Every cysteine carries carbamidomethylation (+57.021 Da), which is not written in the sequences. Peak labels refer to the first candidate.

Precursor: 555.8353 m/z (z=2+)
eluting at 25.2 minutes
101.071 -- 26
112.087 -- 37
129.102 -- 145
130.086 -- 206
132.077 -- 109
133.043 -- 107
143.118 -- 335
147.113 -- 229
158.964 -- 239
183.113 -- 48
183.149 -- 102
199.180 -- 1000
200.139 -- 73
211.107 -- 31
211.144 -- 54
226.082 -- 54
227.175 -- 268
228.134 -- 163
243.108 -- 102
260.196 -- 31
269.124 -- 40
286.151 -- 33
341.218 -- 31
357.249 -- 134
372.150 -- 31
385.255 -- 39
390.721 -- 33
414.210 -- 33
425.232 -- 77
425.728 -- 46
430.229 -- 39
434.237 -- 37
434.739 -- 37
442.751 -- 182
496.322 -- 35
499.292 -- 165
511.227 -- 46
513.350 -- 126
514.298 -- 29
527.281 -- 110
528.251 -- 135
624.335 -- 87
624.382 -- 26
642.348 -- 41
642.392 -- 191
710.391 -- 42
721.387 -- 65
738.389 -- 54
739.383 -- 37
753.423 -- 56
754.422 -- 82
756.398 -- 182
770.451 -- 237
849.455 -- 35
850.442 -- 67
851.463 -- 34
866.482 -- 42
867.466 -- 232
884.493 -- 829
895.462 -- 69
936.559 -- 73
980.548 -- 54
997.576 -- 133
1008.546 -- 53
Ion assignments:
| m/z | ion |
|---|---|
| 147.113 | y1 +K |
| 260.196 | y2 +I |
| 357.249 | y3 +P |
| 513.350 | y4 +R |
| 642.392 | y5 +E |
| 770.451 | y6 +Q |
| 884.493 | y7 +N |
| 442.751 | y7²⁺ |
| 997.576 | y8 +L |
| 499.292 | y8²⁺ |
| 227.175 | b2 +LL |
| 341.218 | b3 +N |
| 754.422 | b6 +QER |
| 129.102 | y1-H2O |
| 130.086 | y1-NH3 |
| 496.322 | y4-NH3 |
| 624.382 | y5-H2O |
| 753.423 | y6-NH3 |
| 866.482 | y7-H2O |
| 867.466 | y7-NH3 |
| 434.237 | y7-NH3²⁺ |
| 980.548 | y8-NH3 |
| 199.180 | a2 |
| 183.149 | PI-CO internal |
| 200.139 | LN-CO internal |
| 211.144 | PI internal |
| 228.134 | LN internal |
| 243.108 | NQ internal |
| 286.151 | ER internal |
| 372.150 | NQE internal |
| 414.210 | QER internal |
| 528.251 | NQER internal |
| 101.071 | immonium Q |
| 112.087 | immonium R-NH3 |
| 434.739 | y7-NH3²⁺+i |
Leading candidate: LLNQERPIK (prob. 0.99)
Mods: none
Theoretical neutral mass: 1109.6557 Da
Mass error: +0.3 ppm
Explained intensity: 70%
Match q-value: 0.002
Protein: Fibrinogen beta chain (Fgb, Q8K0E8)
Taxon: Mus musculus
Observed mass: 1109.656 Da
Peptide ends: one end was not made by the enzyme
Residues whose order the peaks leave open: none

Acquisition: The sample analysed here came from Mus musculus. The sample: strain: CD1; material: plasma; extract: heparin-bound fraction; health: normal pancreas. The protein sample was treated with trypsin for digestion. Mass spectrometer: Q Exactive.